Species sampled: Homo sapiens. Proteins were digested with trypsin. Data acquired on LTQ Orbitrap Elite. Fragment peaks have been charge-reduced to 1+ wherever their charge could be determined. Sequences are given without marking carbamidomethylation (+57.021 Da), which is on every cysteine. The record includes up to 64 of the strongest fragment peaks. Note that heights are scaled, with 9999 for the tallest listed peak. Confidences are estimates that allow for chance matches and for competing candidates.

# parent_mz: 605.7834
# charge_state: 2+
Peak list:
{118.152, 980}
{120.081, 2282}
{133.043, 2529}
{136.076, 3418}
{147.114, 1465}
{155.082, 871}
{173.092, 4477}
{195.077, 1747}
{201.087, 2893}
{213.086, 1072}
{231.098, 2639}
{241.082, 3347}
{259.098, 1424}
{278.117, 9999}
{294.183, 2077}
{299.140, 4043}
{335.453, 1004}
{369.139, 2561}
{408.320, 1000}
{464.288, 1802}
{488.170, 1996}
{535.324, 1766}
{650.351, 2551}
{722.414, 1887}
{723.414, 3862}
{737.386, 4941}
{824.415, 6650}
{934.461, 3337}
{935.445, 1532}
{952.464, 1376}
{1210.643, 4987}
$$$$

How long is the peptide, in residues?
11 residues in total.

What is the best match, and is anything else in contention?
EEQSSDAGLFK
Assignment confidence: near certain, 99%

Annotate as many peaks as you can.
120.081,imm F
147.114,y1
231.098,a2
241.082,b2-H2O
294.183,y2
369.139,b3-H2O
464.288,y4
535.324,y5
650.351,y6
737.386,y7
824.415,y8
934.461,y9-H2O
935.445,y9-NH3
952.464,y9

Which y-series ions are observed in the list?
y1, y2, y4, y5, y6, y7, y8 and y9.

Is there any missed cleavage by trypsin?
Zero missed sites.

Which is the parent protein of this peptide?
RNA-binding protein 6 (RBM6, P78332), residues 376 to 386.

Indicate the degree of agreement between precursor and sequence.
Calculation gives m/z 605.7829, hence an error of +0.7 ppm.